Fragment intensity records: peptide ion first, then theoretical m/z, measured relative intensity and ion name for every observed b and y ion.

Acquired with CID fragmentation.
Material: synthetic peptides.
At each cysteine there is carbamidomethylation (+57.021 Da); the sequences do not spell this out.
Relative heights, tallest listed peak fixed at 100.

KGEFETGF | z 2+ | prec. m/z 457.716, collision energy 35
166.086 50 y1
186.124 2 b2
223.108 47 y2
231.621 1 b4²⁺
315.166 15 b3
324.155 48 y3
375.177 6 b7²⁺
462.235 2 b4
591.277 58 b5
600.266 14 y5
692.325 65 b6
729.309 2 y6
749.346 100 b7

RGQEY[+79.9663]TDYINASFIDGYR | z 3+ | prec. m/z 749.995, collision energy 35
338.182 4 y2
357.634 2 b5²⁺
385.695 2 y6²⁺
395.204 16 y3
429.211 2 y7²⁺
464.730 2 y8²⁺
465.671 1 b7²⁺
471.231 3 b4
510.231 39 y4
521.751 9 y9²⁺
547.203 15 b8²⁺
578.293 5 y10²⁺
603.745 21 b9²⁺
623.315 60 y5
659.825 4 y11²⁺
660.766 23 b10²⁺
696.285 100 b11²⁺
714.261 9 b5
717.338 19 y12²⁺
739.801 30 b12²⁺
770.383 40 y6
813.335 18 b13²⁺
815.308 2 b6
857.415 54 y7
869.877 38 b14²⁺
889.377 3 y14²⁺
927.391 26 b15²⁺
928.452 22 y8
930.335 3 b7
955.901 7 b16²⁺
1017.928 5 y16²⁺
1037.433 33 b17²⁺
1042.495 24 y9
1046.438 3 y17²⁺
1093.399 25 b8
1155.579 1 y10
1206.483 14 b9
1320.526 2 b10
1391.563 2 b11

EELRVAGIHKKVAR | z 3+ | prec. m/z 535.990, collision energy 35
175.119 6 y1
246.156 3 y2
301.211 9 y5²⁺
345.224 19 y3
369.740 28 y6²⁺
426.282 3 y7²⁺
434.748 3 b8²⁺
454.793 4 y8²⁺
473.319 100 y4
490.312 12 y9²⁺
503.277 25 b9²⁺
528.278 3 b4
539.846 4 y10²⁺
567.325 36 b10²⁺
601.414 78 y5
617.896 3 y11²⁺
627.346 3 b5
631.372 10 b11²⁺
674.438 11 y12²⁺
680.907 3 b12²⁺
698.383 5 b6
716.425 15 b13²⁺
738.473 11 y6
755.405 10 b7
851.557 6 y7
868.489 49 b8
1005.548 12 b9

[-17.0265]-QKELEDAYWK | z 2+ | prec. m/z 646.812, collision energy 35
240.134 24 b2
333.192 29 y2
341.663 1 y5²⁺
369.177 23 b3
399.187 1 b7²⁺
480.719 15 b8²⁺
482.261 29 b4
496.255 27 y3
567.293 69 y4
573.759 2 b9²⁺
591.295 1 y9²⁺
611.304 23 b5
682.320 96 y5
726.330 36 b6
797.368 10 b7
811.362 100 y6
924.446 60 y7
960.431 19 b8
1053.489 50 y8
1146.510 17 b9

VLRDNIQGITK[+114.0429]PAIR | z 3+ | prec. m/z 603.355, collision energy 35
175.119 2 y1
213.160 1 b2
242.648 2 b4²⁺
288.203 2 y2
349.719 9 y5²⁺
356.211 6 b6²⁺
359.240 3 y3
369.261 2 b3
400.243 25 y6²⁺
420.240 9 b7²⁺
448.751 10 b8²⁺
456.293 100 y4
484.288 3 b4
485.296 16 y8²⁺
505.293 10 b9²⁺
549.325 7 y9²⁺
555.817 13 b10²⁺
598.331 5 b5
662.888 3 y11²⁺
676.886 9 b11²⁺
698.431 27 y5
711.415 23 b6
720.402 2 y12²⁺
725.412 2 b12²⁺
760.931 2 b13²⁺
798.452 7 y13²⁺
799.478 73 y6
817.473 11 b14²⁺
839.473 25 b7
854.995 2 y14²⁺
896.495 24 b8
912.562 5 y7
969.584 23 y8
1009.579 22 b9
1097.643 2 y9
1110.627 4 b10

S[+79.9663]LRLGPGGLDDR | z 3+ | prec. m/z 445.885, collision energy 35
175.119 2 y1
203.090 3 y3²⁺
219.099 2 b3²⁺
259.632 4 y4²⁺
288.143 5 y5²⁺
290.146 5 y2
304.152 6 b5²⁺
316.654 6 y6²⁺
352.678 7 b6²⁺
365.180 24 y7²⁺
381.189 5 b7²⁺
393.691 20 y8²⁺
405.173 24 y3
409.700 5 b8²⁺
437.191 100 b3
466.242 7 b9²⁺
518.257 5 y4
523.755 1 b10²⁺
528.283 6 y10²⁺
550.275 5 b4
575.278 8 y5
581.269 3 b11²⁺
584.825 1 y11²⁺
607.296 8 b5
632.300 8 y6
729.353 2 y7
761.371 2 b7
786.374 7 y8
818.392 2 b8

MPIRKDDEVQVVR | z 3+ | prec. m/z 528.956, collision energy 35
175.119 2 y1
274.187 2 y2
342.185 2 b3
371.207 4 b6²⁺
373.256 8 y3
428.721 12 b7²⁺
493.242 3 b8²⁺
498.286 2 b4
501.314 20 y4
542.776 6 b9²⁺
600.383 9 y5
606.806 5 b10²⁺
622.341 3 y10²⁺
656.340 3 b11²⁺
678.883 8 y11²⁺
705.874 1 b12²⁺
727.410 100 y12²⁺
729.425 13 y6
844.452 3 y7
856.435 2 b7

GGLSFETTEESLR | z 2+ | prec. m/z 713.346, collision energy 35
228.134 2 b3
288.203 6 y2
315.166 8 b4
367.688 4 y6²⁺
375.235 20 y3
418.211 6 y7²⁺
462.235 10 b5
482.733 4 y8²⁺
504.278 34 y4
556.267 12 y9²⁺
591.277 20 b6
599.783 18 y10²⁺
633.320 38 y5
656.325 24 y11²⁺
684.836 16 y12²⁺
692.325 18 b7
734.368 58 y6
793.373 4 b8
835.416 100 y7
922.415 6 b9
964.458 84 y8
1051.458 6 b10
1111.527 36 y9
1138.490 6 b11
1198.559 8 y10
1251.574 20 b12

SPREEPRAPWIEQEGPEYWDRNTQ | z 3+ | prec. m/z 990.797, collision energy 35
341.193 1 b3
426.720 5 b7²⁺
462.238 2 b8²⁺
470.236 6 b4
518.268 25 y4
599.278 40 b5
603.804 2 b10²⁺
604.770 1 y9²⁺
633.295 4 y5
660.346 4 b11²⁺
696.331 1 b6
724.868 25 b12²⁺
761.831 2 y12²⁺
788.897 10 b13²⁺
819.374 6 y6
853.418 46 b14²⁺
881.929 6 b15²⁺
882.895 5 y14²⁺
923.469 4 b8
930.455 18 b16²⁺
975.935 6 y15²⁺
982.438 16 y7
994.977 5 b17²⁺
1024.461 1 y16²⁺
1076.508 7 b18²⁺
1138.030 2 y18²⁺
1169.548 7 b19²⁺
1186.556 100 y19²⁺
1208.533 8 y9
1227.062 71 b20²⁺
1251.078 2 y20²⁺
1265.555 31 y10
1315.599 10 y21²⁺
1394.597 5 y11
1522.656 5 y12
1651.698 3 y13

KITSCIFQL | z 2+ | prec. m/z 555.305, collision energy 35
242.186 11 b2
260.160 9 y2
343.234 9 b3
407.229 15 y3
425.728 17 b7²⁺
430.266 6 b4
489.758 100 b8²⁺
520.313 7 y4
590.297 6 b5
680.344 2 y5
703.381 37 b6
767.376 7 y6
850.449 35 b7
868.423 6 y7
978.508 19 b8

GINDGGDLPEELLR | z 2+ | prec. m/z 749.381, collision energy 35
285.156 3 b3
288.203 6 y2
400.183 5 b4
401.287 7 y3
457.204 2 b5
514.226 3 b6
530.330 9 y4
629.253 16 b7
659.372 2 y5
664.328 32 y12²⁺
720.870 2 y13²⁺
742.337 11 b8
756.425 100 y6
839.389 1 b9
869.509 33 y7
968.432 2 b10
984.536 13 y8
1041.557 13 y9
1097.475 4 b11
1098.579 19 y10
1210.559 5 b12
1213.606 11 y11
1323.643 6 b13
1327.649 2 y12

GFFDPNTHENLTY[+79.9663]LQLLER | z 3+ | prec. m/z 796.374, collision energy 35
304.162 13 y2
352.166 4 b3
417.246 20 y3
458.701 1 b8²⁺
467.193 12 b4
530.330 27 y4
558.278 28 y8²⁺
580.244 2 b10²⁺
614.820 19 y9²⁺
636.786 11 b11²⁺
658.388 30 y5
671.842 1 y10²⁺
678.288 17 b6
687.310 22 b12²⁺
736.363 2 y11²⁺
771.472 29 y6
779.336 7 b7
808.825 17 b13²⁺
855.417 3 y13²⁺
865.367 18 b14²⁺
912.438 6 y14²⁺
929.396 32 b15²⁺
960.964 100 y15²⁺
985.938 38 b16²⁺
1014.502 26 y7
1018.478 61 y16²⁺
1042.480 35 b17²⁺
1045.437 2 b9
1092.012 74 y17²⁺
1107.001 19 b18²⁺
1115.550 16 y8
1159.480 9 b10
1228.634 1 y9
1272.564 14 b11
1373.612 2 b12